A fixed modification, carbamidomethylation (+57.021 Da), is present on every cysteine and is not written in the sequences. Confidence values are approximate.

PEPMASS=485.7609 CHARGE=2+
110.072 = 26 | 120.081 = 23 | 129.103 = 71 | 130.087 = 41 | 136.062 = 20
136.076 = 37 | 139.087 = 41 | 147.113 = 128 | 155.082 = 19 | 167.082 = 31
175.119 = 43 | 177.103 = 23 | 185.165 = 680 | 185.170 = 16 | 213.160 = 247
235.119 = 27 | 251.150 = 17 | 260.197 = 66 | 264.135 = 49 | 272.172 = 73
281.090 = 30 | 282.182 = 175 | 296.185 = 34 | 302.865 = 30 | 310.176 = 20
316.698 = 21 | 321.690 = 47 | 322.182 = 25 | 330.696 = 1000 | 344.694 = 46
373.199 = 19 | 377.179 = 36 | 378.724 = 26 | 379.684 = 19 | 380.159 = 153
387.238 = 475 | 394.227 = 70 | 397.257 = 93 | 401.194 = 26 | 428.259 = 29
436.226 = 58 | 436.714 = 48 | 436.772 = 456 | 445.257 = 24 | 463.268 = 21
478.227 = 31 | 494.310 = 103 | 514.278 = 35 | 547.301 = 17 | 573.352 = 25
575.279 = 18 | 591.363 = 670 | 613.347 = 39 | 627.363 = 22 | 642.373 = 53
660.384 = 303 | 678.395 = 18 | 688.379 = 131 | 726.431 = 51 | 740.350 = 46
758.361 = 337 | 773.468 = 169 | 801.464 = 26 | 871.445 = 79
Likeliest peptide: VLS[Phospho]PPHIK
P(correct): 0.99
Other candidates: none found
Mods: phosphorylation on S3 | Molecular formula: C42H72N11O13P | Theoretical neutral mass: 969.5049 Da | Precursor error: +2.4 ppm | Share of listed intensity explained: 82% | Bonds covered: 7 of 7 | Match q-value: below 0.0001 | From protein: Ubiquitin-associated protein 1 (UBAP1, Q9NZ09) | Species: Homo sapiens | Precursor neutral mass: 969.507 Da | Order not shown by the fragments: none
Peaks accounted for: [(147.11, "y1"), (260.20, "y2"), (397.26, "y3"), (494.31, "y4"), (591.36, "y5"), (296.19, "y5^2+"), (758.36, "y6"), (379.68, "y6^2+"), (871.45, "y7"), (436.23, "y7^2+"), (213.16, "b2"), (380.16, "b3"), (129.10, "y1-H2O"), (130.09, "y1-NH3"), (660.38, "y6-H3PO4"), (740.35, "y6-H2O"), (330.70, "y6-H3PO4^2+"), (773.47, "y7-H3PO4"), (387.24, "y7-H3PO4^2+"), (282.18, "b3-H3PO4"), (613.35, "b6-H3PO4"), (726.43, "b7-H3PO4"), (185.17, "a2"), (436.77, "precursor-H3PO4^2+"), (235.12, "PH internal"), (251.15, "HI internal"), (281.09, "LS[Phospho] internal"), (445.26, "PPHI internal"), (110.07, "immonium H")]

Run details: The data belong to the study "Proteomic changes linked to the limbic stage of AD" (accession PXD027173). Organism of origin: Homo sapiens. Conditions of this sample: material: brain tissue, entorhinal cortex; clinical group: Alzheimer's disease (Braak stage III-IV); extract: Fe(III)-IMAC phosphopeptide enrichment. Enzyme used for proteolysis: trypsin. Instrument: Q Exactive HF (fragmentation by HCD).